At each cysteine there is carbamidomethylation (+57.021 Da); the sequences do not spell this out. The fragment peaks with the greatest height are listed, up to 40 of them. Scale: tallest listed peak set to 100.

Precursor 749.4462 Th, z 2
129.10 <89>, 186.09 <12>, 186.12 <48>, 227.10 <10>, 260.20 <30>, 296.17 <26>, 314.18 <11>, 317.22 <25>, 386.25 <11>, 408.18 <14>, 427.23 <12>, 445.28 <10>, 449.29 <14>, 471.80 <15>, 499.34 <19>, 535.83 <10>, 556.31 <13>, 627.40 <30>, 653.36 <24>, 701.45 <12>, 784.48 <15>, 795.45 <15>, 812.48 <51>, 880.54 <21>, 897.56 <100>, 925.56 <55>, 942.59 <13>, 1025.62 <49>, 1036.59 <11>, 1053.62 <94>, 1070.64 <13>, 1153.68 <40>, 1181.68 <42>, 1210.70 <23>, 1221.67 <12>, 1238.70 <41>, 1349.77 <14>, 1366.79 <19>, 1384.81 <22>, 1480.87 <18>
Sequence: RTKLQGQIQQGKL
Estimated probability: 0.99
Also possible: nothing close
PTMs: none; Elemental formula: C64H116N22O19; Calculated monoisotopic mass: 1496.8787 Da; Bonds covered: 9 of 12; Protein match: Mitochondrial import receptor subunit TOM40 homolog (tomm-40, Q18090); Species: Caenorhabditis elegans; Measured neutral mass: 1496.878 Da
Marked peaks: 186.09 = internal QG | 186.12 = internal GK | 260.20 = y2 | 314.18 = internal QGK | 317.22 = y3 | 386.25 = b3 | 427.23 = internal LQGQ | 445.28 = y4 | 499.34 = b4 | 556.31 = y5-NH3 | 627.40 = b5 | 784.48 = a7 | 795.45 = b7-NH3 | 812.48 = b7 | 897.56 = a8 | 925.56 = b8 | 1025.62 = a9 | 1036.59 = b9-NH3 | 1053.62 = b9 | 1153.68 = a10 | 1181.68 = b10 | 1210.70 = a11 | 1221.67 = b11-NH3 | 1238.70 = b11 | 1349.77 = b12-NH3 | 1366.79 = b12

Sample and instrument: The sample originates from Caenorhabditis elegans. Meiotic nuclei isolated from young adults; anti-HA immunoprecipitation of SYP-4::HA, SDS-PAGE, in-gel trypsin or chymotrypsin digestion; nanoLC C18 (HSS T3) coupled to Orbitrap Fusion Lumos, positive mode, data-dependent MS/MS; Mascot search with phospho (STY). Sample conditions: strain: syp-4::ha(ie29); gfp::cosa-1(meIs8); genotype: HA-tagged SYP-4, GFP-tagged COSA-1; material: meiotic nuclei from germline; time: young adult (48 hours after L1); medium: peptone-enriched nematode growth medium with E. coli OP50; treatment: bait: anti-HA antibody (SYP-4::HA); extract: anti-HA immunoprecipitation, in-gel digestion. The enzyme used for digestion was chymotrypsin.